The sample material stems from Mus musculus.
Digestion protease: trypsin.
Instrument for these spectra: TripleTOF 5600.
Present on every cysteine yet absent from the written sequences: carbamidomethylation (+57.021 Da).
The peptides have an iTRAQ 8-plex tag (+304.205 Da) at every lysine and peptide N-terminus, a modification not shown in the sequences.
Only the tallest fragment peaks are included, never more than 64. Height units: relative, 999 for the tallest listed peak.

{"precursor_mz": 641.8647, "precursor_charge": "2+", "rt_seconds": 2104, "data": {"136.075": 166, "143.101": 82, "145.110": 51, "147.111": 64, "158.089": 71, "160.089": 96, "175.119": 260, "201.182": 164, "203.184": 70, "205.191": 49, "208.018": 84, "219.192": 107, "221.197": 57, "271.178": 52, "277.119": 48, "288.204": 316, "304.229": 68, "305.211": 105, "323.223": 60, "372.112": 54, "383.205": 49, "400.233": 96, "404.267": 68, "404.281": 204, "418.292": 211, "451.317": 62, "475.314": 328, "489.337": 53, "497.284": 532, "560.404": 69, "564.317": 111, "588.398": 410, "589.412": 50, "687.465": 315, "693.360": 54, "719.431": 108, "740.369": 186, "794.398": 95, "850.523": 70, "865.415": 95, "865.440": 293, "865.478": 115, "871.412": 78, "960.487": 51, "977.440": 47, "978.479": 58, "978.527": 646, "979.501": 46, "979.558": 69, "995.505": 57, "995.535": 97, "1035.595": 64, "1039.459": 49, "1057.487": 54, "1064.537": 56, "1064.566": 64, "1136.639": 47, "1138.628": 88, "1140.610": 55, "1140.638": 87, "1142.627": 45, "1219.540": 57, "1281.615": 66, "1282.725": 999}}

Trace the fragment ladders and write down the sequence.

The precursor appears at m/z 641.8647 with charge 2+; its neutral mass is 1281.715 Da.

y series, read from the C-terminus, starting from water plus a proton (19.018):
y1 175.119: +156.101 = R
y2 288.204: +113.085 = L/I
y4 564.317: +276.113 = a gap that fits E + F (order open)
y5 693.360: +129.043 = E
y6 794.398: +101.038 = T
y7 865.440: +71.042 = A
From the final y ion to the full peptide (MH+): 417.28 = L/I with the terminal +304.21

Reading the b ions from the N-terminus, with a proton (1.007) as the start:
b1 418.292: +417.285 = L/I with the terminal +304.21
b2 489.337: +71.045 = A
b4 719.431: +230.094 = a gap that fits E + T, or M + V (order open)
b6 995.535: +276.104 = a gap that fits E + F (order open)
End of the b ladder to MH+ - H2O: 269.18 = a gap that fits L/I + R (order open)

Partial sequence: LATE[gap 276.104]LR. L is written for L/I.

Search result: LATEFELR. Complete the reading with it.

276.104 Da is FE, whose residues add up to 276.111.
Its calculated mass is 1281.724 Da, and the precursor gives 1281.715.

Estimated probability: 0.99
Peak labels:
| m/z | ion |
|---|---|
| 158.089 | y1-17 |
| 175.119 | y1 |
| 271.178 | y2-17 |
| 288.204 | y2 |
| 305.211 | cleaved tag |
| 418.292 | b1 |
| 489.337 | b2 |
| 564.317 | y4 |
| 693.360 | y5 |
| 719.431 | b4 |
| 794.398 | y6 |
| 865.440 | y7 |
| 995.535 | b6 |